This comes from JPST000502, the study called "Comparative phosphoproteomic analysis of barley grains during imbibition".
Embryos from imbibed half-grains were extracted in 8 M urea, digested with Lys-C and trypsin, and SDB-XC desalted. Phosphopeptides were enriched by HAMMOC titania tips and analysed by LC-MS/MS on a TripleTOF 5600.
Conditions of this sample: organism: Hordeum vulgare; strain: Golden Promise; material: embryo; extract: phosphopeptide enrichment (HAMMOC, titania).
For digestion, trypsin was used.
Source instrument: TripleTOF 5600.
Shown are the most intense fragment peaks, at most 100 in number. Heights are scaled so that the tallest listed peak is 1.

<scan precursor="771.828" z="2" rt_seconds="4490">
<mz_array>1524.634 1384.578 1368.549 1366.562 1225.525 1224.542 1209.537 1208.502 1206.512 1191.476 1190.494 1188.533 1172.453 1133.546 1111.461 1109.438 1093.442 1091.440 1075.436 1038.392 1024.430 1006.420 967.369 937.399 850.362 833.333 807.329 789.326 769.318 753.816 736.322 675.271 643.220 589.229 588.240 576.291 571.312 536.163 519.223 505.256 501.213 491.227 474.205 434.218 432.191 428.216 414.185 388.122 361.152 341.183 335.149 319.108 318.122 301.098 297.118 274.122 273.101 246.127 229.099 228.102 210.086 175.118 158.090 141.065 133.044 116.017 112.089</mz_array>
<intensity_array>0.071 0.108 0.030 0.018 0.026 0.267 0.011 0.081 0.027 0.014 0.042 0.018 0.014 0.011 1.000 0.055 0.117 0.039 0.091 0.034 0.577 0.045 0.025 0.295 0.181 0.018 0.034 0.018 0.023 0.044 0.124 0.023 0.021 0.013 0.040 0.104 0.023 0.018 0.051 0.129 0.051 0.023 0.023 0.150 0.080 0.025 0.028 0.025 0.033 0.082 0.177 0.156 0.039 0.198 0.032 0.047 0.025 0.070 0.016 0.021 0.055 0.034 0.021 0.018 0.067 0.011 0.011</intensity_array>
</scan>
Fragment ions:
  175.118 y1
  335.149 y2
  434.218 y3
  505.256 y4
  576.291 y5
  736.322 y6
  850.362 y7
  937.399 y8
  1024.430 y9
  1111.461 y10
  1224.542 y11
  1384.578 y12
  319.108 b3
  432.191 b4
  519.223 b5
  807.329 b8
  967.369 b9
  1038.392 b10
  1109.438 b11
  1208.502 b12
  1368.549 b13
  158.090 y1-NH3
  318.122 y2-NH3
  833.333 y7-NH3
  1006.420 y9-H2O
  1093.442 y10-H2O
  1366.562 y12-H2O
  141.065 b2-H2O
  301.098 b3-H2O
  414.185 b4-H2O
  501.213 b5-H2O
  588.240 b6-H2O
  675.271 b7-H2O
  789.326 b8-H2O
  1190.494 b12-H2O
  1191.476 b12-NH3
  491.227 a5
  246.127 int C(+57.02)L-CO
  274.122 int C(+57.02)L
  361.152 int C(+57.02)LS
  133.044 C(cam) immonium
Rank 1: GTC(+57.02)LSSSNC(+57.02)AAVC(+57.02)R (prob. 0.99)
Modified residues: carbamidomethylation on C3, carbamidomethylation on C9 and carbamidomethylation on C13
Calculated mass: 1541.6385 Da
Matched intensity: 86%
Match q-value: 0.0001